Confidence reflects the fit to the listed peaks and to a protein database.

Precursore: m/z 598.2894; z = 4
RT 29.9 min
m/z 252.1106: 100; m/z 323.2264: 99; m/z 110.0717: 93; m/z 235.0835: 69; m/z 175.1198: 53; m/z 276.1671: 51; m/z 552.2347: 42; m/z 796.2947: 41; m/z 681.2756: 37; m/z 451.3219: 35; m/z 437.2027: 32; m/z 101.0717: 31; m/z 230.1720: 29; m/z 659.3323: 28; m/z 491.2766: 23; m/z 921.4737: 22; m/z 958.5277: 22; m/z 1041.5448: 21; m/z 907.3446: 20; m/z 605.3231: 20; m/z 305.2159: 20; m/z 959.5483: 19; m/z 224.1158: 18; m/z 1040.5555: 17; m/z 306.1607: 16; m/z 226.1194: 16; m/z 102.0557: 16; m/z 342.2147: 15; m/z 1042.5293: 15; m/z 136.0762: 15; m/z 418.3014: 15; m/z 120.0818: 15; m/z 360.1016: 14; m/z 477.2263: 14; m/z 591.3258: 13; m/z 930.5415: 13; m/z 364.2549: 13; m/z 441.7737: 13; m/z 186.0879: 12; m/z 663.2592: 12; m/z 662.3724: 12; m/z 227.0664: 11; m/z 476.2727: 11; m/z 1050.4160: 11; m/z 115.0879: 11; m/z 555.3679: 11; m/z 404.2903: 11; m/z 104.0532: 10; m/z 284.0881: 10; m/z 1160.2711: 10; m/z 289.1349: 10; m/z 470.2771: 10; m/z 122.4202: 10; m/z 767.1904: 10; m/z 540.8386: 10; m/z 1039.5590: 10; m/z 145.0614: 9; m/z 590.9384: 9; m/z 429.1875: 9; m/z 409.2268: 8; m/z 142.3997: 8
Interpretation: (+304.21)-NHPQLSPMISGQDEDMMR, probability 0.90
Chemical formula: C92[13C]7H161N27[15N]2O33S3 | Mass error: +5.7 ppm | Explained intensity: 35% | From protein: Testis-specific Y-encoded-like protein 4 (Tspyl4, Q8VD63) | Organism: Mus musculus | Neutral mass: 2389.128 Da | Residues the ladder does not order: N1-S6, P7-M8, I9-Q12
Ions assigned: 101.0717 = immonium Q | 102.0557 = immonium E | 104.0532 = immonium M | 110.0717 = immonium H | 175.1198 = y(1) | 289.1349 = y(2)-NH3 | 305.2159 = cleaved tag | 306.1607 = y(2) | 437.2027 = y(3) | 491.2766 = b(6)^2+ | 552.2347 = y(4) | 605.3231 = b(8)^2+ | 663.2592 = y(5)-H2O | 681.2756 = y(5) | 796.2947 = y(6) | 907.3446 = y(7)-NH3 | 1050.4160 = y(9)-H2O

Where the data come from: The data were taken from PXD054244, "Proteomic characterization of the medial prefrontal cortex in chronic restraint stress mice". The sample analysed here came from Mus musculus. Conditions of this sample: material: medial prefrontal cortex. Digestion was done with trypsin. Measured on Orbitrap Fusion Lumos.